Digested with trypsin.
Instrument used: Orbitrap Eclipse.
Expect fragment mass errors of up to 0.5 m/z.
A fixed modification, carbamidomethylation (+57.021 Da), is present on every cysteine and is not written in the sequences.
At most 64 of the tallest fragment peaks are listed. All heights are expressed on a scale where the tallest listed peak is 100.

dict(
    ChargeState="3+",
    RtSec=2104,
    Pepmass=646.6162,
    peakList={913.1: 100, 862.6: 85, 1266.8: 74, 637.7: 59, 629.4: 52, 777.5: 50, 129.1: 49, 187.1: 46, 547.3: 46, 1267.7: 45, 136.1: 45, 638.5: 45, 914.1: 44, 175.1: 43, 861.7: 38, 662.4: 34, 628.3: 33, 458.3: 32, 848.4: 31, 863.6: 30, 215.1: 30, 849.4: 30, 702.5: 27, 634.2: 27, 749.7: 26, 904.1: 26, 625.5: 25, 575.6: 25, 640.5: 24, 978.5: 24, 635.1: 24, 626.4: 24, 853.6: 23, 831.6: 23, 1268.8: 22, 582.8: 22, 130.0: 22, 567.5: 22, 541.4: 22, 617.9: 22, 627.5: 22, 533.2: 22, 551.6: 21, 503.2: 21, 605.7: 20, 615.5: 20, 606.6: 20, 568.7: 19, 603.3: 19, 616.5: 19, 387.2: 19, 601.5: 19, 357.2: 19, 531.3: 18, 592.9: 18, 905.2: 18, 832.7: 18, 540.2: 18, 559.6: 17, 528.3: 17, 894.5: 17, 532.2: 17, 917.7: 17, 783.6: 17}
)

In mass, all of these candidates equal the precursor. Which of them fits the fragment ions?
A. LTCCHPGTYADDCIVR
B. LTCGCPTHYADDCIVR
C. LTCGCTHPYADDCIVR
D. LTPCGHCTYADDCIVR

The peptide is LTCCHPGTYADDCIVR (A).

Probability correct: 0.99
Fragment assignments: {"y15^2": 913.1, "y14^2": 862.6, "y11": 1266.8, "y6": 777.5, "a2": 187.1, "y4": 547.3, "y11 M+1": 1267.7, "imm Y": 136.1, "y1": 175.1, "y5": 662.4, "y7": 848.4, "b2": 215.1, "y12^2": 702.5, "y11^2": 634.2, "y15-H2O^2": 904.1, "y14^3": 575.6, "y14-H2O^2": 853.6, "y3": 387.2, "b3-H2O": 357.2}